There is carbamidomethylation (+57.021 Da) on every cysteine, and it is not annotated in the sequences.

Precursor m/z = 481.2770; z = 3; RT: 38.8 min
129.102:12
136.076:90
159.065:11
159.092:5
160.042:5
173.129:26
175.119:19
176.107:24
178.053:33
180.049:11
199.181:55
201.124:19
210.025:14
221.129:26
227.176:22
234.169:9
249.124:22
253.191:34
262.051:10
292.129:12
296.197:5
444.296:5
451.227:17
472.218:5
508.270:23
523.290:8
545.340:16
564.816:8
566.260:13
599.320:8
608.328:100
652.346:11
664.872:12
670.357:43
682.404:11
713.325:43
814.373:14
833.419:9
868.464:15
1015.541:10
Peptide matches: {"IISLFGEHTIVGR": "secure, 99%"}
PTMs: none
Formula: C66H108N18O18
Precursor error: +0.2 ppm
From protein: Superoxide dismutase [Cu-Zn] 1 (sodA, Q55GQ5)
Position in protein: 103-115
Residues the ladder does not order: G6-E7, I10-G12
Fragment matches:
129.102:12 "?"
136.076:90 "?"
159.065:11 "?"
159.092:5 "?"
160.042:5 "?"
173.129:26 "?"
175.119:19 "y1"
176.107:24 "?"
178.053:33 "?"
180.049:11 "?"
199.181:55 "a2"
201.124:19 "?"
210.025:14 "?"
221.129:26 "?"
227.176:22 "b2"
234.169:9 "?"
249.124:22 "?"
253.191:34 "?"
262.051:10 "?"
292.129:12 "?"
296.197:5 "b3-H2O"
444.296:5 "y4"
451.227:17 "?"
472.218:5 "?"
508.270:23 "y9(2+)"
523.290:8 "?"
545.340:16 "y5"
564.816:8 "y10(2+)"
566.260:13 "?"
599.320:8 "y11-H2O(2+)"
608.328:100 "y11(2+)"
652.346:11 "?"
664.872:12 "y12(2+)"
670.357:43 "?"
682.404:11 "y6"
713.325:43 "?"
814.373:14 "?"
833.419:9 "?"
868.464:15 "y8"
1015.541:10 "y9"

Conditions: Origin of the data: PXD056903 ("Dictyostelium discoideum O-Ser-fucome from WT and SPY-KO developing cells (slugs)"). The sample originates from Dictyostelium discoideum. Experimental condition: strain: AX3; genotype: wild type; treatment: immunoprecipitation with anti-O-Ser-fucose antibody; extract: anti-FOS immunoprecipitate. Digestion enzyme: trypsin. For these measurements the instrument was Q Exactive Plus and fragmentation was done by HCD.